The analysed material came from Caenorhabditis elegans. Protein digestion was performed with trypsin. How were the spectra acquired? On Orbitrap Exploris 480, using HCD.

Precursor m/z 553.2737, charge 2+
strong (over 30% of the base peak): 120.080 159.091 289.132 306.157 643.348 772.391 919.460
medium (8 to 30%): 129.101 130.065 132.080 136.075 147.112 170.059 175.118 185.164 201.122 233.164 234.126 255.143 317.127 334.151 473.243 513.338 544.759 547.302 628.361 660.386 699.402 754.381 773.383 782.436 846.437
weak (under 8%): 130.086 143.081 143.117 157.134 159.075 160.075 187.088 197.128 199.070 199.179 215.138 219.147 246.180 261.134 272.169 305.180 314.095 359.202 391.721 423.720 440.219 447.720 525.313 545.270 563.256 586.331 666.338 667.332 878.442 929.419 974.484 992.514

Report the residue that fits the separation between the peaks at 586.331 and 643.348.
The peaks are 57.017 apart, matching glycine (G) with residue mass 57.021.

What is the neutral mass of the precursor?
1104.533 Da, the result of (m/z minus 1.00728) times 2.

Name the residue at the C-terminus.
R (arginine).

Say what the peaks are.
* 120.080 = Imm-F
* 159.091 = Imm-W
* 175.118 = y1
* 255.143 = y2-NH3
* 272.169 = y2
* 306.157 = a2
* 334.151 = b2
* 359.202 = y3
* 473.243 = y4
* 544.759 = precursor-NH3++
* 586.331 = y5
* 643.348 = y6
* 754.381 = y7-H2O
* 772.391 = y7
* 919.460 = y8

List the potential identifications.
WFEGINSPR
Reliability: confident, 99%

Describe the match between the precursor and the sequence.
m/z (calc) = 553.2749; error = -2.2 ppm.

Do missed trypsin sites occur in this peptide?
Missed sites: 0.

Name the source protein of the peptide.
LiPocalin-Related protein (lpr-3, G5EEA2), residues 404 to 412.